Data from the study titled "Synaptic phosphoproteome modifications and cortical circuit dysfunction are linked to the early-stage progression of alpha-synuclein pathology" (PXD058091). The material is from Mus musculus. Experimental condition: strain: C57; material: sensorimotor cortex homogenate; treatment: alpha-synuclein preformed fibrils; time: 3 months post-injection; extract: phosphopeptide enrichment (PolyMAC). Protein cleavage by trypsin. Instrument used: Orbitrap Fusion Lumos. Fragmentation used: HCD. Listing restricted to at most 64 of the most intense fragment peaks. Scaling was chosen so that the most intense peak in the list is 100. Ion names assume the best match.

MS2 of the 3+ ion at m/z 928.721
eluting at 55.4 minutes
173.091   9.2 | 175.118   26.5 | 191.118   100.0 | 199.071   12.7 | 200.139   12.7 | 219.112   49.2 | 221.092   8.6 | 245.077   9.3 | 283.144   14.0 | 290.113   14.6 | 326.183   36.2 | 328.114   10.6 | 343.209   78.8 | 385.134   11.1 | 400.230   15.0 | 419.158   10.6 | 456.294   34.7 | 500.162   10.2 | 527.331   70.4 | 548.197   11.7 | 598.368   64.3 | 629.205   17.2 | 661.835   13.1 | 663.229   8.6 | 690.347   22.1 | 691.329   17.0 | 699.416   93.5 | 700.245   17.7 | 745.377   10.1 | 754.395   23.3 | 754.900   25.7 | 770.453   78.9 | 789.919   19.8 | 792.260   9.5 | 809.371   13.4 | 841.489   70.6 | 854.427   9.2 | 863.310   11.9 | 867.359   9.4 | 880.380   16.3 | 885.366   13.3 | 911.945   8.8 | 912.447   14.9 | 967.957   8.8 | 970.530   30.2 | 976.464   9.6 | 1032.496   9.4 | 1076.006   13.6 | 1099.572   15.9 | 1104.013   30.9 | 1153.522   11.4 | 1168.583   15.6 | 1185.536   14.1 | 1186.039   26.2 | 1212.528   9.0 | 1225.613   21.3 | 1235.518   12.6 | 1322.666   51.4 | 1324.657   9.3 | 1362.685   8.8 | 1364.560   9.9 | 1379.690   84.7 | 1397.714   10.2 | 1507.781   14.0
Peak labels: 173.091 [int AT], 175.118 [y1], 191.118 [a2], 200.139 [int AK], 219.112 [b2], 221.092 [int YG], 245.077 [int ED], 326.183 [y3-NH3], 343.209 [y3], 456.294 [y4], 527.331 [y5], 598.368 [y6], 661.835 [y14-H3PO4²⁺], 690.347 [y15-H3PO4²⁺], 699.416 [y7], 754.395 [y16-H3PO4²⁺], 754.900 [y16-H3PO4²⁺ M+1], 770.453 [y8], 789.919 [y17-H3PO4²⁺], 841.489 [y9], 911.945 [y19-H3PO4²⁺], 912.447 [y19-H3PO4²⁺ M+1], 970.530 [y10], 976.464 [y20-H3PO4²⁺], 1099.572 [y11], 1225.613 [y13-H3PO4], 1322.666 [y14-H3PO4], 1379.690 [y15-H3PO4], 1507.781 [y16-H3PO4]
Proposed peptide: AFYGS[Phospho]EEDEAKGPGS[Phospho]EEAATAALPAR
P(correct): 0.95
PTMs: phosphorylation on S5 and phosphorylation on S15
Calculated monoisotopic mass: 2783.1365 Da
Matched intensity: 71%
Bonds covered: 11 of 25
From protein: AP-3 complex subunit beta-2 (Ap3b2, Q9JME5)
Residues: 268-293
Order not fixed by the main ion series: A1-F2, Y3-S15, P24-A25